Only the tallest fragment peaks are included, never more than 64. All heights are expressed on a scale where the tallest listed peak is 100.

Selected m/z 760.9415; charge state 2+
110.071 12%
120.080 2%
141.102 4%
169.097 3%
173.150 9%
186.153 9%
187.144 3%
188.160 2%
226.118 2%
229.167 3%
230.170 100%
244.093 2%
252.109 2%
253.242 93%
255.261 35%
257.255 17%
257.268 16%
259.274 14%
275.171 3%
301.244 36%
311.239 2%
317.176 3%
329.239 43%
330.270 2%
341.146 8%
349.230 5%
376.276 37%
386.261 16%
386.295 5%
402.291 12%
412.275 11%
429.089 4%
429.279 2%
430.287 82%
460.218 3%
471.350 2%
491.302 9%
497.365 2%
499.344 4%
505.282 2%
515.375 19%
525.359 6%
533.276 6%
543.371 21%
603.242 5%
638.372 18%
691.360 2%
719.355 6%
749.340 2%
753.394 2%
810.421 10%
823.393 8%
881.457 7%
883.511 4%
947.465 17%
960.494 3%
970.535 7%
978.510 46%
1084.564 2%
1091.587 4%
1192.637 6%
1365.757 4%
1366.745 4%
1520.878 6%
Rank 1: [+229.1629]-VTIPAGDFDK[+229.1629]
Confidence in the match: high
Close rivals: n/a
Modifications: a TMT 6/10/11-plex tag on the N-terminus and a TMT 6/10/11-plex tag on K10 | Elemental formula: C64[13C]8H115N13[15N]2O20 | Error: +2.1 ppm | Intensity explained: 61% | Bond coverage: 9 of 9 | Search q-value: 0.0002 | Observed mass: 1519.868 Da | Residues the ladder does not order: none
Interpreted peaks:
y1+: 376.28
y2+: 491.30
y3+: 638.37
y4+: 753.39
y5+: 810.42
y6+: 881.46
y7+: 978.51
y8+: 1091.59
y9+: 1192.64
b1+: 329.24
b2+: 430.29
b3+: 543.37
b7+: 883.51
y7-H2O+: 960.49
b2-H2O+: 412.28
b3-H2O+: 525.36
a1+: 301.24
a2+: 402.29
a3+: 515.38
precursor+: 1520.88
int PA-CO: 141.10
int PA: 169.10
int PAG: 226.12
int AGD: 244.09
int PAGD: 341.15
int PAGDFD: 603.24
imm F: 120.08
cleaved tag: 230.17

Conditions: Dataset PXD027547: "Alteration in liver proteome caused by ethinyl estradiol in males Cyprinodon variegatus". Taxon: Cyprinodon variegatus. Recorded for this sample: run type: fraction series; material: liver; sex: male; TMT mix: 5 ethinyl estradiol 100 ng/L pools and 5 solvent control (DMSO) pools; time: 7 days exposure. Protease: trypsin. These spectra were measured on LTQ Orbitrap Elite.